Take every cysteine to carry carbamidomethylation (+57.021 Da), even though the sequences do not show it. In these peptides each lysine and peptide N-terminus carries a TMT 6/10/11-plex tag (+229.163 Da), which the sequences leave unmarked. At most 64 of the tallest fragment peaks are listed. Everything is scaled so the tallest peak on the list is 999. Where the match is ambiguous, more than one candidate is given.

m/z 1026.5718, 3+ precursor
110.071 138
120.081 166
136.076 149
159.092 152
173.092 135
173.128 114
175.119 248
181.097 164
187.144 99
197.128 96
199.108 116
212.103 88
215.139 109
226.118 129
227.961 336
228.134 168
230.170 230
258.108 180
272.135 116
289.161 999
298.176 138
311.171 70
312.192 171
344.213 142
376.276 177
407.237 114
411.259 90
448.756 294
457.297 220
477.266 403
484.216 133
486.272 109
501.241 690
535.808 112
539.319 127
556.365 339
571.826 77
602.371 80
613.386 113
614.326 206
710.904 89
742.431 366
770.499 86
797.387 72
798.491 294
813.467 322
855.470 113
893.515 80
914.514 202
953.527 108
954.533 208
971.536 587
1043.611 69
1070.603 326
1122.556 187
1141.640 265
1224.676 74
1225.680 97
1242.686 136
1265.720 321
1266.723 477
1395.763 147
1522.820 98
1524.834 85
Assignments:
175.119 → y1+
289.161 → y2+
501.241 → y4+
614.326 → y5+
855.470 → y7+
954.533 → y8+
1265.720 → y11+
1522.820 → y13+
344.213 → b1+
457.297 → b2+
556.365 → b3+
613.386 → b4+
742.431 → b5+
813.467 → b6+
914.514 → b7+
971.536 → b8+
1070.603 → b9+
1141.640 → b10+
1242.686 → b11+
272.135 → y2-NH3+
484.216 → y4-NH3+
953.527 → b8-H2O+
1224.676 → b11-H2O+
173.092 → AT internal
181.097 → PT-H2O internal
187.144 → TI-CO internal
197.128 → TI-H2O internal
199.108 → PT internal
215.139 → TI internal
228.134 → VQ internal
258.108 → QE internal
312.192 → PTL internal
411.259 → PTLV internal
539.319 → PTLVQ internal
230.170 → whole tag
1225.680 → b11-H2O+ M+1
1266.723 → y11+ M+1
First choice: NIVGEATGVATITVQEPTLVQIIPDNR, 0.99
Modified residues: only the fixed ones; Calculated monoisotopic mass: 3076.6971 Da; Precursor mass error: -1.2 ppm; Matched intensity: 68%; Bond coverage: 19 of 26; Protein's organism: Drosophila melanogaster; Measured neutral mass: 3076.694 Da

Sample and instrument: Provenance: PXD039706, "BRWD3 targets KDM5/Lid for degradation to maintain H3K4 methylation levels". This one is from Drosophila melanogaster. The sample: material: embryos; time: 18-24 h after egg laying; extract: anti-HA immunoprecipitation; mixed conditions: BRWD3-HA IP and Oregon-R control IP, 3 replicates each. The enzyme used for digestion was trypsin. How were the spectra acquired? On Orbitrap Fusion, using HCD.